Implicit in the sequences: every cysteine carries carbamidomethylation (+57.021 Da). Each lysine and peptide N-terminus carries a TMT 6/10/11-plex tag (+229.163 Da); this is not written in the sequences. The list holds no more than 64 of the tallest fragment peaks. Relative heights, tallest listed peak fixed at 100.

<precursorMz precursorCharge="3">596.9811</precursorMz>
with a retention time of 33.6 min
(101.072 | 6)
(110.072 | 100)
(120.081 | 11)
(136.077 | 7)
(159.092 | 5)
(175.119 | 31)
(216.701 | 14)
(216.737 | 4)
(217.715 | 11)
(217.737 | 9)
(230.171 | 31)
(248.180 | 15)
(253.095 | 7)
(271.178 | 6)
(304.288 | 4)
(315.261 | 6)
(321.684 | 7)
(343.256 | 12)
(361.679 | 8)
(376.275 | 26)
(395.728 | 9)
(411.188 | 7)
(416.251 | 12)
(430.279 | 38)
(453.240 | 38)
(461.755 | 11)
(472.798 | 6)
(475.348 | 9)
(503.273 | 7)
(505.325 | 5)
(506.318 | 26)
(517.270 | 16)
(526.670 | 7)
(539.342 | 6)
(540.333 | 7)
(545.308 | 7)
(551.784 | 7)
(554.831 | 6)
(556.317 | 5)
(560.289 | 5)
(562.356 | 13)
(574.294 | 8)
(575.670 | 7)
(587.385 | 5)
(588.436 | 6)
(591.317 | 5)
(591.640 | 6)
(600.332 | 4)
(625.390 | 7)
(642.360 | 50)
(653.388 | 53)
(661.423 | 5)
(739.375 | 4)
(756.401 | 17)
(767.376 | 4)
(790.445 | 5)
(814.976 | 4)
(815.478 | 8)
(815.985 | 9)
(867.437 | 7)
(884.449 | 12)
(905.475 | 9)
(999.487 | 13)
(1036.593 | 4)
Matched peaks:
Imm-Q: 101.07
Imm-H: 110.07
Imm-F: 120.08
Imm-Y: 136.08
y1: 175.12
tag ion: 230.17
int HD: 253.10
y2-NH3: 271.18
a1: 315.26
y6++: 321.68
b1: 343.26
b4++: 395.73
y4: 430.28
b5++: 453.24
b2: 506.32
b6++: 517.27
y5: 545.31
b7++: 574.29
a3: 625.39
y6: 642.36
b3: 653.39
y7-NH3: 739.38
y7: 756.40
b4: 790.45
y8-NH3: 867.44
b5: 905.48
y9: 999.49
Interpretation: IYFHDQNPDAALR
Assignment confidence: confident, 99%
Other contenders: nothing close
Modifications: only the fixed ones | Chemical formula: C78[13C]4H122N21[15N]O23 | Calculated monoisotopic mass: 1787.9158 Da | Error: +3.2 ppm | Bonds covered: 10 of 12 | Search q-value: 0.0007 | Neutral mass: 1787.921 Da | Specificity: one end was not made by the enzyme

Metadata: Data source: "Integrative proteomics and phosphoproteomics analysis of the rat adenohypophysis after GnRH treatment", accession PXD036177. The biological material was derived from Rattus norvegicus. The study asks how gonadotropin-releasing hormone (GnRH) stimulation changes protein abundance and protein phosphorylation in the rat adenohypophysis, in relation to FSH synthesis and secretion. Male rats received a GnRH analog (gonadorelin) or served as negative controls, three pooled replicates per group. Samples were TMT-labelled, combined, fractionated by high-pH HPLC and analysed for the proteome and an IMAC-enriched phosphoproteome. Digestion of the proteins employed trypsin. Note that the data were acquired on Q Exactive HF with HCD fragmentation.